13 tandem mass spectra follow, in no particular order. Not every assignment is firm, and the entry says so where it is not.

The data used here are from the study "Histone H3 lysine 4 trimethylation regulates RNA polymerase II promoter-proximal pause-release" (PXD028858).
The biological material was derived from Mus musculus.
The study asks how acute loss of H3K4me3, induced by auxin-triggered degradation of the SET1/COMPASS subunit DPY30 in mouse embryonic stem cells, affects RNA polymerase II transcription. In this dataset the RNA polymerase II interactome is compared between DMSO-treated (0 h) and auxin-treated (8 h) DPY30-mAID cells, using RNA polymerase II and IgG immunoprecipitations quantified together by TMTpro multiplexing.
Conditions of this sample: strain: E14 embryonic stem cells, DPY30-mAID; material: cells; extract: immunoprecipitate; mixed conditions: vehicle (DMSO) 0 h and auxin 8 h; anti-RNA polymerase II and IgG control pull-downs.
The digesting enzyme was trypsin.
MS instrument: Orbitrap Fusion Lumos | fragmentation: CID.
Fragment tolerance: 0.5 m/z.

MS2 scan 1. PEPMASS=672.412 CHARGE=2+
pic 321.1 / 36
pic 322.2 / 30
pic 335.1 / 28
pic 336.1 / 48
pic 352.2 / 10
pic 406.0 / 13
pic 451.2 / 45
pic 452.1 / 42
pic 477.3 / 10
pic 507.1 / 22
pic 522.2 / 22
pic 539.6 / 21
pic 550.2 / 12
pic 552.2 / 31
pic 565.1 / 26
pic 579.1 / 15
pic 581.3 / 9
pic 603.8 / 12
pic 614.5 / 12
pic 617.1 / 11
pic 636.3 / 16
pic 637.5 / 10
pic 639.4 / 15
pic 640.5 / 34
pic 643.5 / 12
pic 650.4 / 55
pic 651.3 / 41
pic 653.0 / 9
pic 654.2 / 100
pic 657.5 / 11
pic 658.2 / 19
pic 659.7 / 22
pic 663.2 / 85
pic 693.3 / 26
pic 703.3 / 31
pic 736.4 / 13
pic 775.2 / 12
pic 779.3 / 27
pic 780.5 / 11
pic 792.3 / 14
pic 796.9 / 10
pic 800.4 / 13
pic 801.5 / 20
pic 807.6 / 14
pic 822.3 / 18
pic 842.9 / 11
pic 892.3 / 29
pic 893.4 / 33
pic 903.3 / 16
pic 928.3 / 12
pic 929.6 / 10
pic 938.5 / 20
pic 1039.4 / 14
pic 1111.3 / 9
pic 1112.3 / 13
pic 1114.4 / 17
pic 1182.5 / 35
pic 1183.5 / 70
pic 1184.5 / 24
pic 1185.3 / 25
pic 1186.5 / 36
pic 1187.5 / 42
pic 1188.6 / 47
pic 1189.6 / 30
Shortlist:
1) [+304.2071]-FP[+15.9949]GASLK[+304.2071] [90%]
PTMs: a TMTpro tag on the N-terminus, oxidation on P2 and a TMTpro tag on K7; Calculated mass: 1342.8106 Da; Share of listed intensity explained: 20%; Residues whose order the peaks leave open: G3-A4, S5-L6
Fragment annotation: 451.2 (y1), 565.1 (b2), 651.3 (y3), 663.2 (precursor-H2O^2), 693.3 (b4), 779.3 (y5), 780.5 (y5+i), 892.3 (y6), 893.4 (b6)

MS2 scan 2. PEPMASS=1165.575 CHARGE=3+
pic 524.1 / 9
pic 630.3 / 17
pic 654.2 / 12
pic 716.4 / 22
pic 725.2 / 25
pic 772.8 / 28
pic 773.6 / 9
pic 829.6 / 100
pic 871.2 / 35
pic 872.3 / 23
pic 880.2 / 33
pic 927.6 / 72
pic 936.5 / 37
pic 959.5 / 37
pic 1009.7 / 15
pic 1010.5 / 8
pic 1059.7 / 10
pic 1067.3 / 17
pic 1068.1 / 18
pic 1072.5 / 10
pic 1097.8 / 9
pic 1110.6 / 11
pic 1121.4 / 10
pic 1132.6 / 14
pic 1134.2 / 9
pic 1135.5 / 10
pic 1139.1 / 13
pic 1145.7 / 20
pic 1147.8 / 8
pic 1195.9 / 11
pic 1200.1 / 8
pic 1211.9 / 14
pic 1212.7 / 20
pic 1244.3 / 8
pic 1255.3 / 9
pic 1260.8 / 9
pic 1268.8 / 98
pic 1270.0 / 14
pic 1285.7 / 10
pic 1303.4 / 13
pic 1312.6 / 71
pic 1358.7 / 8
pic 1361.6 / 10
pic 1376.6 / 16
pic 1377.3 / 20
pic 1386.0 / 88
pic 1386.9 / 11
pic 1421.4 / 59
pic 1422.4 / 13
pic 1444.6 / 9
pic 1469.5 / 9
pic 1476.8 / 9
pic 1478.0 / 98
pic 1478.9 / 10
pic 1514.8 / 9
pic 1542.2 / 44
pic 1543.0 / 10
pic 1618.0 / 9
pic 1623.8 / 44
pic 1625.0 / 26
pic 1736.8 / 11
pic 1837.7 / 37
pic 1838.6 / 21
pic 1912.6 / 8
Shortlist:
1) [+304.2071]-YK[+304.2071]DEDGDLITIFDSSDLSFAIQC[+47.9847]SR [35%]
2) another sequence or form [65%]
Fragment annotation: 524.1 (y4-NH3), 630.3 (b5^2), 654.2 (y5), 716.4 (b7^2), 725.2 (y6), 772.8 (b8^2), 829.6 (b9^2), 880.2 (b10^2), 936.5 (b11^2), 959.5 (y8), 1067.3 (b13^2), 1072.5 (y9), 1145.7 (b15-H2O^2), 1211.9 (b16^2), 1268.8 (b17^2), 1312.6 (b18^2), 1361.6 (y12), 1376.6 (b19-H2O^2), 1386.0 (b19^2), 1421.4 (b20^2), 1478.0 (b21^2), 1542.2 (b22^2), 1623.8 (y14), 1625.0 (y14+i), 1736.8 (y15), 1837.7 (y16), 1838.6 (y16+i)

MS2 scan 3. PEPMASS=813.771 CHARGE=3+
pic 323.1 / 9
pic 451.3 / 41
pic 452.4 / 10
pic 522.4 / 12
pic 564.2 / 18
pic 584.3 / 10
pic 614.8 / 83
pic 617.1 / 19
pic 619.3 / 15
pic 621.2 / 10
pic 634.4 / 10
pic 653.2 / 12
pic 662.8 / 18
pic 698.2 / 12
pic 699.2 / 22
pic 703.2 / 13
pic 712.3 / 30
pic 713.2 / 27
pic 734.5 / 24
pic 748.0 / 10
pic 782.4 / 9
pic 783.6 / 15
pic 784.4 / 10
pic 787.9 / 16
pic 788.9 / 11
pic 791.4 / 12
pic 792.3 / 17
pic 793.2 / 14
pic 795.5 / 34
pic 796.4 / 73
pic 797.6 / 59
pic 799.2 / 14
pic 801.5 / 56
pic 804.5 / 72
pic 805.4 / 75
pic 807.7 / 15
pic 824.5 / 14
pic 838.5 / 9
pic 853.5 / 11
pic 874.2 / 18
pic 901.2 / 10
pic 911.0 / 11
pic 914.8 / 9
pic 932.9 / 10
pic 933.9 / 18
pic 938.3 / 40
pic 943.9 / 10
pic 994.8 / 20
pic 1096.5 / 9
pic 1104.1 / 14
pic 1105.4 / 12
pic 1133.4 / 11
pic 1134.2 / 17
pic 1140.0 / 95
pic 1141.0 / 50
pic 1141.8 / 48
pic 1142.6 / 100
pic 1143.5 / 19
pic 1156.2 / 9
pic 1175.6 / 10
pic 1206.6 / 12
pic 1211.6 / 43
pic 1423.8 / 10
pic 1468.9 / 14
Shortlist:
1) [+304.2071]-SQVFSTAADGQTQVEIK[+304.2071] plus a sodium ion in place of a proton (+21.982 Da), site not determined [40%]
2) another sequence or form [60%]
Fragment annotation: 451.3 (y1), 452.4 (y1+i), 522.4 (y6^2), 564.2 (y2), 614.8 (y8^2), 619.3 (b3), 734.5 (y11-H2O^2), 804.5 (b13-H2O^2), 853.5 (b5), 911.0 (y14^2), 938.3 (b15^2), 1096.5 (b8), 1211.6 (b9)

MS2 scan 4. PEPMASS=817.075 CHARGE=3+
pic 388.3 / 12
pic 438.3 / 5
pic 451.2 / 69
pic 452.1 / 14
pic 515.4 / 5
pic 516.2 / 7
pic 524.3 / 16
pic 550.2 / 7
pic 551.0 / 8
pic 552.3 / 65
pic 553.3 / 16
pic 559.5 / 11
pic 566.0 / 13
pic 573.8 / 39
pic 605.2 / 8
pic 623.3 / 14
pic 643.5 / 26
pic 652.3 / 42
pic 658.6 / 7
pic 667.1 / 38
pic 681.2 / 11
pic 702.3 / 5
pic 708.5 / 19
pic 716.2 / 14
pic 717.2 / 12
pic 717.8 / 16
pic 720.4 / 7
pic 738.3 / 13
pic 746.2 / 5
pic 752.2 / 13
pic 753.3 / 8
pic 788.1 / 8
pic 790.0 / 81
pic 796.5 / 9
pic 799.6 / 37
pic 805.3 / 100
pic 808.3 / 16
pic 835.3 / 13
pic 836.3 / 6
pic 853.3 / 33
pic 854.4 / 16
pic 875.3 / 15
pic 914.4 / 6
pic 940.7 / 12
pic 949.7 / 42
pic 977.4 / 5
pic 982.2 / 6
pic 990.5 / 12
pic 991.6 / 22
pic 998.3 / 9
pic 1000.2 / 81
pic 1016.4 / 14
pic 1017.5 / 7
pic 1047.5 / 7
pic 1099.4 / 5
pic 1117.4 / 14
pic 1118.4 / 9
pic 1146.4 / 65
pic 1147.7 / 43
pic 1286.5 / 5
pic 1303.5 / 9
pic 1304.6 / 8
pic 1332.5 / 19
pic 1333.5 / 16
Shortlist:
1) [+304.2071]-ANDNGVDGVWTYDDATK[+304.2071] [99%]
PTMs: a TMTpro tag on the N-terminus and a TMTpro tag on K17; Calculated mass: 2448.2054 Da; Share of listed intensity explained: 67%; Residues whose order the peaks leave open: A1-D3, N4-V6
Fragment annotation: 451.2 (y1), 452.1 (y1+i), 524.3 (b8^2), 552.3 (y2), 553.3 (y2+i), 573.8 (b9^2), 605.2 (b3), 623.3 (y3), 652.3 (y8^2), 667.1 (b10^2), 708.5 (b11-H2O^2), 717.8 (b11^2), 720.4 (y4-H2O), 738.3 (y4), 788.1 (y11^2), 790.0 (b12-H2O^2), 835.3 (y5-H2O), 853.3 (y5), 854.4 (y5+i), 875.3 (b6), 949.7 (b15^2), 990.5 (b7), 998.3 (y6-H2O), 1000.2 (b16^2), 1016.4 (y6), 1017.5 (y6+i), 1047.5 (b8), 1099.4 (y7-H2O), 1117.4 (y7), 1118.4 (y7+i), 1146.4 (b9), 1286.5 (y8-NH3), 1303.5 (y8), 1304.6 (y8+i), 1332.5 (b10), 1333.5 (b10+i)

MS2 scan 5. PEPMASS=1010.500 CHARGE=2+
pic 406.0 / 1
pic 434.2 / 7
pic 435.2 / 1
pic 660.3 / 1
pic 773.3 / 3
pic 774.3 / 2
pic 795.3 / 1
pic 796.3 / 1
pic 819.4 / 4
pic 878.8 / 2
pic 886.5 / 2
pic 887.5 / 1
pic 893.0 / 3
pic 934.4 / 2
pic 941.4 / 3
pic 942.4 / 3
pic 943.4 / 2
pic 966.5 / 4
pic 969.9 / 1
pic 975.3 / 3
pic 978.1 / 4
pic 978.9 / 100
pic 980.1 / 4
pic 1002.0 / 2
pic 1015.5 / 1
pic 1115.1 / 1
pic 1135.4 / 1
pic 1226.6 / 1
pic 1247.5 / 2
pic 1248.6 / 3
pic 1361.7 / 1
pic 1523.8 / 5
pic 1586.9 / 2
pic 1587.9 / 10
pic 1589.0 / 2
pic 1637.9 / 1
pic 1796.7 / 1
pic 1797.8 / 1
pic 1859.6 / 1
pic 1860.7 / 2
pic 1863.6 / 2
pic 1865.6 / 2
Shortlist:
1) [+304.2071]-EPELLEPIPYEFM[+15.9949]A and a sodium ion in place of a proton (+21.982 Da), position not fixed by the fragments [40%]
2) another sequence or form [60%]
Fragment annotation: 434.2 (b1), 435.2 (b1+i), 660.3 (b3), 773.3 (b4), 795.3 (y6), 886.5 (b5), 887.5 (b5+i), 1015.5 (b6), 1586.9 (y13)

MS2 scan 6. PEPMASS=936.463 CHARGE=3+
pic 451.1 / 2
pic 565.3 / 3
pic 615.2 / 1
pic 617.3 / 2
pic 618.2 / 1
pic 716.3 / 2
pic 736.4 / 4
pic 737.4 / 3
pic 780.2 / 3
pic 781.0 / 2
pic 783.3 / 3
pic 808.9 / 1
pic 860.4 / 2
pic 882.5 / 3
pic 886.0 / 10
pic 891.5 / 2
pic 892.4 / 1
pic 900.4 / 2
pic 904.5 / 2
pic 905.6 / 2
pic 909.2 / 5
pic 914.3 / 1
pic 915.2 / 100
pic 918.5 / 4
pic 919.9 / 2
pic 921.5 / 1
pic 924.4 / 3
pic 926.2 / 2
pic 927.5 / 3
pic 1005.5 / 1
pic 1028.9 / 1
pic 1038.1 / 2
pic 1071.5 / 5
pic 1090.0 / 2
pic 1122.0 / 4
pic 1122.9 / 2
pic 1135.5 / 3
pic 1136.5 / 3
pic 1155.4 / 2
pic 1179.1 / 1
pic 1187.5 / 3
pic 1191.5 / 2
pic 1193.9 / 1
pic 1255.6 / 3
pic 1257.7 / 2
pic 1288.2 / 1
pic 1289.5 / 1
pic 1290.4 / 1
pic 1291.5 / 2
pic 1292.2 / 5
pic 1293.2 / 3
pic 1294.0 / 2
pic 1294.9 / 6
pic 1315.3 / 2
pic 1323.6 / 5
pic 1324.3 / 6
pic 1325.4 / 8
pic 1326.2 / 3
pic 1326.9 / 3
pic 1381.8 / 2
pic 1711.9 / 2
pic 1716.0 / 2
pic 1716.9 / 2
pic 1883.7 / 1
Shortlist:
1) [+304.2071]-EYFGGFGEVESIELPM[+15.9949]DNK[+304.2071] with a sodium ion in place of a proton (+21.982 Da); the site is not settled [40%]
2) another sequence or form [60%]
Fragment annotation: 565.3 (y2), 783.3 (b4-H2O), 886.0 (b13^2), 924.4 (y5), 1122.0 (b17^2), 1187.5 (y18^2), 1191.5 (b8)

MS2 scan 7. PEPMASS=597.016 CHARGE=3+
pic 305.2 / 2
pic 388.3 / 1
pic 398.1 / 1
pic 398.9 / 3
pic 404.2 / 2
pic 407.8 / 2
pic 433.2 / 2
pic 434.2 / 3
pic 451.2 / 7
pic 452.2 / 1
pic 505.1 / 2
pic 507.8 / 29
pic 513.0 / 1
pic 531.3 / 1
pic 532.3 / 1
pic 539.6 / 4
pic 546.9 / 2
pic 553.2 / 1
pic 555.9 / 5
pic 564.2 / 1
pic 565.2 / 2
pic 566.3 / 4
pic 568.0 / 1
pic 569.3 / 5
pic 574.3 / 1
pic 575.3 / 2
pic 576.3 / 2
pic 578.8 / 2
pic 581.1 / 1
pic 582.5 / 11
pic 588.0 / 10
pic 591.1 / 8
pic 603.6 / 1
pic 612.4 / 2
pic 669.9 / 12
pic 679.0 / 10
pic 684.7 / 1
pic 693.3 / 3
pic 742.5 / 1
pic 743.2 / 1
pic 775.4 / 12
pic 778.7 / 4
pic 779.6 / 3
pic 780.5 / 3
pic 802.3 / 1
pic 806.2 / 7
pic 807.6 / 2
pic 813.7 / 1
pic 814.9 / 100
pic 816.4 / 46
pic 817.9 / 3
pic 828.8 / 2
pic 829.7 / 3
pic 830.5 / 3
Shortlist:
1) [+304.2071]-VQAGDVITIDK[+304.2071] and a sodium ion in place of a proton (+21.982 Da), position not fixed by the fragments [90%]
Fragment annotation: 404.2 (b1), 451.2 (y1), 452.2 (y1+i), 507.8 (y6^2), 588.0 (y2), 669.9 (b10^2), 693.3 (y10^2), 775.4 (b5)

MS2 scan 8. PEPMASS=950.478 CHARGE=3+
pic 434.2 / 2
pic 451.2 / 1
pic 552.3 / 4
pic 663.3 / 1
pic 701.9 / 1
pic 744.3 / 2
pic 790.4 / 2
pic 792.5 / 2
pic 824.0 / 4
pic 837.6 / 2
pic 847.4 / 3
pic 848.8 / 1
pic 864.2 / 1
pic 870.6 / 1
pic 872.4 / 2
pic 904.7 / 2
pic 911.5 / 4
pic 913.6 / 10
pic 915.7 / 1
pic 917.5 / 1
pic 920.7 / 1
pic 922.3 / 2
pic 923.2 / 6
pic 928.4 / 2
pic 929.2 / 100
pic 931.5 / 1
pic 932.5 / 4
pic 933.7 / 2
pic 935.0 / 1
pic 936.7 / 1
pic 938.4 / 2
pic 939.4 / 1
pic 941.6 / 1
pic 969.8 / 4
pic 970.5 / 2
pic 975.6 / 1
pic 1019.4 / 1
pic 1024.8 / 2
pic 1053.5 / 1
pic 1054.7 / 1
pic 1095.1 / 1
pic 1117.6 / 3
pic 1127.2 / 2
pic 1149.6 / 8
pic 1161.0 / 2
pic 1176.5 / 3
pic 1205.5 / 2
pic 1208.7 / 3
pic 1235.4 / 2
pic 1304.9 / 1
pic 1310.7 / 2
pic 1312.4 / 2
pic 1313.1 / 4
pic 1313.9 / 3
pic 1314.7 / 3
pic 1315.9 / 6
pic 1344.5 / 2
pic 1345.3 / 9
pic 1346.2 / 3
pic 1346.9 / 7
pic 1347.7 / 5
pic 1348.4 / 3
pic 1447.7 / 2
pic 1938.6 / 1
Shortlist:
1) [+304.2071]-EYFGAFGEIENIELPM[+15.9949]DTK[+304.2071] plus a sodium ion in place of a proton (+21.982 Da), site not determined [40%]
2) another sequence or form [60%]
Fragment annotation: 552.3 (y2), 911.5 (y5), 913.6 (b13^2), 969.8 (b14^2), 1149.6 (b17^2), 1205.5 (b8), 1208.7 (y18^2)

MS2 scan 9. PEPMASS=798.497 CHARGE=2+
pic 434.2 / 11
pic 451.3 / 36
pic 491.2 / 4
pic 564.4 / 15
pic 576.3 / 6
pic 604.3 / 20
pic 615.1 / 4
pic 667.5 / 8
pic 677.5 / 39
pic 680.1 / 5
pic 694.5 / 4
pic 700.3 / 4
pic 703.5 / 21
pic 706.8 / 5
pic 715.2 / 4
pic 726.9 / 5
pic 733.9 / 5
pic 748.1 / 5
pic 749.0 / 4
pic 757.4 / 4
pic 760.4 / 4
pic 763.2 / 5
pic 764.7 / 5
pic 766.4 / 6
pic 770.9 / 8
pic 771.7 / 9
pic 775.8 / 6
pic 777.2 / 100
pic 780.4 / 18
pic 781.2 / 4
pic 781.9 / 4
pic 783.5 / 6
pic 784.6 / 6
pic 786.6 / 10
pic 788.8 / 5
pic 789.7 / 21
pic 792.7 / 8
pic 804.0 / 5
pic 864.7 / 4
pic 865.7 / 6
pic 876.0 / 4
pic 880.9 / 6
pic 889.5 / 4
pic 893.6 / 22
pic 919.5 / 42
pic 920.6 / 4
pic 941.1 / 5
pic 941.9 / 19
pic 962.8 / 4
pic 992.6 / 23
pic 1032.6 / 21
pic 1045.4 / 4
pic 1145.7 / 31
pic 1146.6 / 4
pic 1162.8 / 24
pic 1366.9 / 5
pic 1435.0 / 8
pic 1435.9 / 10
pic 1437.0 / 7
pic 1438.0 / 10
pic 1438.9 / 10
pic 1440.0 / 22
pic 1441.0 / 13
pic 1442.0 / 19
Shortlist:
1) [+304.2071]-EGIVTDLIK[+304.2071] [99%]
PTMs: a TMTpro tag on the N-terminus and a TMTpro tag on K9; Calculated mass: 1594.9791 Da; Share of listed intensity explained: 46%; Residues whose order the peaks leave open: T5-D6
Fragment annotation: 434.2 (b1), 451.3 (y1), 491.2 (b2), 564.4 (y2), 576.3 (a3), 604.3 (b3), 677.5 (y3), 703.5 (b4), 786.6 (b5-H2O), 789.7 (precursor-H2O^2), 893.6 (y5), 919.5 (b6), 920.6 (b6+i), 992.6 (y6), 1032.6 (b7), 1145.7 (b8), 1146.6 (b8+i), 1162.8 (y8)

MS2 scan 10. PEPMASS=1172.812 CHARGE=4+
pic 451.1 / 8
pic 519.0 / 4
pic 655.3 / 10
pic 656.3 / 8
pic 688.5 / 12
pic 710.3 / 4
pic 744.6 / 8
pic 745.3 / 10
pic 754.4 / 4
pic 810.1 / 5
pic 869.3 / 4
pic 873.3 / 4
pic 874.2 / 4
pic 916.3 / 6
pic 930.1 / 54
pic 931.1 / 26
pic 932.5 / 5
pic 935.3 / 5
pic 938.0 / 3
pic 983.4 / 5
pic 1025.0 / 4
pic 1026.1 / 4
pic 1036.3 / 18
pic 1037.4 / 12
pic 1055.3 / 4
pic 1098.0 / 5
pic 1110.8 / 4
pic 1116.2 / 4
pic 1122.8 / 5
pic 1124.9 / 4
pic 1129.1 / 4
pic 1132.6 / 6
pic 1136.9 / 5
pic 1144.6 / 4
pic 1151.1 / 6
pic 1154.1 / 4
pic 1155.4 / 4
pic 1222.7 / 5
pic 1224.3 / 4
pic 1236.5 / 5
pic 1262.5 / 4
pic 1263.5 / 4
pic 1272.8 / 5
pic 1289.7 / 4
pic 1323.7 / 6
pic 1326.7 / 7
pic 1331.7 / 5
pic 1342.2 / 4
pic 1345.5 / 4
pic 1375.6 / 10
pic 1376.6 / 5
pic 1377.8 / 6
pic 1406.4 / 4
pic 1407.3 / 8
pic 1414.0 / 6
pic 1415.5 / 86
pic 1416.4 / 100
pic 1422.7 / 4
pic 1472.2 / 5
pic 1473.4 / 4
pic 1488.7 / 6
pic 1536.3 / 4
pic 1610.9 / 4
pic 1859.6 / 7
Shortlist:
1) [+304.2071]-DEQEETPEIIEQIPASESN[+0.9840]VEEM[+15.9949]AQAAESQANDVGFK[+304.2071] [35%]
2) [+304.2071]-DEQEETPEIIEQIPASESNVEEM[+15.9949]AQAAESQAN[+0.9840]DVGFK[+304.2071] [20%]
3) [+304.2071]-DEQEETPEIIEQIPASESNVEEM[+15.9949]AQ[+0.9840]AAESQANDVGFK[+304.2071] [10%]
4) [+304.2071]-DEQEETPEIIEQIPASESNVEEM[+15.9949]AQAAESQ[+0.9840]ANDVGFK[+304.2071] [10%]
5) another sequence or form [25%]
Fragment annotation, taking the likeliest candidate: 451.1 (y1), 655.3 (y3), 688.5 (b9^2), 745.3 (b10^2), 754.4 (y4), 930.1 (b13^2), 935.3 (b5), 983.4 (y6), 1036.3 (b6), 1037.4 (b6+i), 1262.5 (b8), 1263.5 (b8+i), 1272.8 (b20^2), 1331.7 (y22^2), 1375.6 (b9), 1376.6 (b9+i), 1415.5 (y24^2), 1472.2 (y25^2), 1488.7 (b10), 1536.3 (y26^2)

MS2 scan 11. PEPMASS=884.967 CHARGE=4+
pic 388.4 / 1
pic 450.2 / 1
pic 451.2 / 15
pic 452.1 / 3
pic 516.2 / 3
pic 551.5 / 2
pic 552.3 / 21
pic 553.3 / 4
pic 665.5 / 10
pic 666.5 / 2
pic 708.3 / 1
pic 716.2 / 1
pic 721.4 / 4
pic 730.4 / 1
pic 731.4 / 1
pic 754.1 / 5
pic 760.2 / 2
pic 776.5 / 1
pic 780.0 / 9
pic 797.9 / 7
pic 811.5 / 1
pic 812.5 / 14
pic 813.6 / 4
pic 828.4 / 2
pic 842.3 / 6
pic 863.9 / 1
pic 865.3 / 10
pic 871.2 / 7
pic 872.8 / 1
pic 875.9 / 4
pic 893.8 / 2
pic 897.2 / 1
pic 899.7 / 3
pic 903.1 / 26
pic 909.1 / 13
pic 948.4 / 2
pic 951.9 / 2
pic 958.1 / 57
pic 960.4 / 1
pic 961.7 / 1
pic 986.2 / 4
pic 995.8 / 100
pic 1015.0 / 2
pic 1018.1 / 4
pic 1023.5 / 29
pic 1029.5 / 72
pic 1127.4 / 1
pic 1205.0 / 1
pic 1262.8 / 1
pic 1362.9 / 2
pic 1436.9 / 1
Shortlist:
1) [+304.2071]-EHLPQHSVSSQEEEISSSIDSLFITK[+304.2071] picked at isotope +1 [99%]
PTMs: a TMTpro tag on the N-terminus and a TMTpro tag on K26; Calculated mass: 3534.8339 Da; Share of listed intensity explained: 80%; Residues whose order the peaks leave open: E1-I15, S16-L22
Fragment annotation: 451.2 (y1), 452.1 (y1+i), 552.3 (y2), 665.5 (y3), 666.5 (y3+i), 812.5 (y4), 813.6 (y4+i), 865.3 (b21-H2O^3), 903.1 (b22-H2O^3 or b22-NH3^3), 909.1 (b22^3), 958.1 (b23^3), 995.8 (b24^3), 1018.1 (b15^2), 1023.5 (b25-H2O^3 or b25-NH3^3), 1029.5 (b25^3 or b6-NH3)

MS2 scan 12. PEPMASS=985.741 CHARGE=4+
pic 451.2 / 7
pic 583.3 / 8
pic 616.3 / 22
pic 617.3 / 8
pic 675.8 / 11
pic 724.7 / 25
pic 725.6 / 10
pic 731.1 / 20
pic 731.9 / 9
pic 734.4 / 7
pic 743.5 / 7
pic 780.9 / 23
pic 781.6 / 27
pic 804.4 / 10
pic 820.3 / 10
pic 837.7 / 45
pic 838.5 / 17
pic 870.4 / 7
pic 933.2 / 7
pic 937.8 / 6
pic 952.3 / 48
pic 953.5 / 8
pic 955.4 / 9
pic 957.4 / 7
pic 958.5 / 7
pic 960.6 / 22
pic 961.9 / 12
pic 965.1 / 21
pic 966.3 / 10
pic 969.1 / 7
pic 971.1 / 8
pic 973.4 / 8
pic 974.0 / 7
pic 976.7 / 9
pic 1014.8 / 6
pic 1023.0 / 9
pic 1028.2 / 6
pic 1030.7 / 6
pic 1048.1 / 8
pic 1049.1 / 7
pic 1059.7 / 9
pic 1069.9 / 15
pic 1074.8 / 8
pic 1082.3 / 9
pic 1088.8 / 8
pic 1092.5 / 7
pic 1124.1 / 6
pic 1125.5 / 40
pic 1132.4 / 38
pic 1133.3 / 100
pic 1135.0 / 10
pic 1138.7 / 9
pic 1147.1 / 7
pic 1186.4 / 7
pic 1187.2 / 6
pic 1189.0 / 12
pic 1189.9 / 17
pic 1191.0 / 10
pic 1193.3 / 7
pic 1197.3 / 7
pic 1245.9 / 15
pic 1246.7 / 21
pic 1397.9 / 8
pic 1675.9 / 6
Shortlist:
1) [+304.2071]-DPVPSGFSAGEVLIPLADEYDPM[+15.9949]FPNDYEK[+304.2071] picked at isotope +3 [85%]
2) another sequence or form [15%]
PTMs: a TMTpro tag on the N-terminus, oxidation on M23 and a TMTpro tag on K30; Calculated mass: 3935.9312 Da; Share of listed intensity explained: 24%; Residues whose order the peaks leave open: D1-V3, P4-V12, P15-D21, P22-D27, Y28-E29
Fragment annotation: 451.2 (y1), 616.3 (b3), 617.3 (b3+i), 731.1 (y9^2), 743.5 (y3), 780.9 (b13^2), 837.7 (b14^2), 955.4 (y5-NH3), 969.1 (b17-H2O^2), 1132.4 (y16^2), 1189.0 (y17^2), 1245.9 (y18^2)

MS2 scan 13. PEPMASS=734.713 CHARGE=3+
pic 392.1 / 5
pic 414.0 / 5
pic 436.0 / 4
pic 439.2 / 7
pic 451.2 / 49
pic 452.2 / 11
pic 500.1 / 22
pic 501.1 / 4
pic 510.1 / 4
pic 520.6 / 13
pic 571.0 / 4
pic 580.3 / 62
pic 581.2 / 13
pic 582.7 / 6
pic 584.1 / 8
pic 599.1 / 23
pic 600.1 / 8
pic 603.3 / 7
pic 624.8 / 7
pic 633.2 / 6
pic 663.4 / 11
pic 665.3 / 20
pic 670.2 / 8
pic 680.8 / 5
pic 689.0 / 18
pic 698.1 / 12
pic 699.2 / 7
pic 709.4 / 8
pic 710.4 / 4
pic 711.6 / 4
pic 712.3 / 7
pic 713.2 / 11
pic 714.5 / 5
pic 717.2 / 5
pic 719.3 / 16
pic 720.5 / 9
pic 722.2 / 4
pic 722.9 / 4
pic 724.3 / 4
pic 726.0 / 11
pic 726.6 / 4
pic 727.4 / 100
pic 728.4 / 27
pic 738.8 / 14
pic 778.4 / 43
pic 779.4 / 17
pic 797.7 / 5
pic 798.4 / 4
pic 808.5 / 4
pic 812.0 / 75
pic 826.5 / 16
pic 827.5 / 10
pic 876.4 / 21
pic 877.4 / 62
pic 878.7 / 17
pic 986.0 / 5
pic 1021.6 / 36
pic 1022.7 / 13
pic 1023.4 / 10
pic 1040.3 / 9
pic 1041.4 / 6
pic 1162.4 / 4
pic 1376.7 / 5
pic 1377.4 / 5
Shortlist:
1) [+304.2071]-SSGEIVYC[+47.9847]GQVFEK[+304.2071] [40%]
2) another sequence or form [60%]
Fragment annotation: 392.1 (b1), 451.2 (y1 or a2), 520.6 (b7^2), 580.3 (y2), 581.2 (y2+i), 624.8 (b9^2), 663.4 (y8^2), 665.3 (b4), 689.0 (b10^2), 709.4 (y3-H2O), 713.2 (y9^2), 727.4 (y3), 728.4 (y3+i), 738.8 (b11^2), 778.4 (b5), 779.4 (b5+i), 808.5 (y4-H2O), 812.0 (b12^2), 826.5 (y4), 827.5 (y4+i), 876.4 (b13^2), 877.4 (b6), 1376.7 (b10)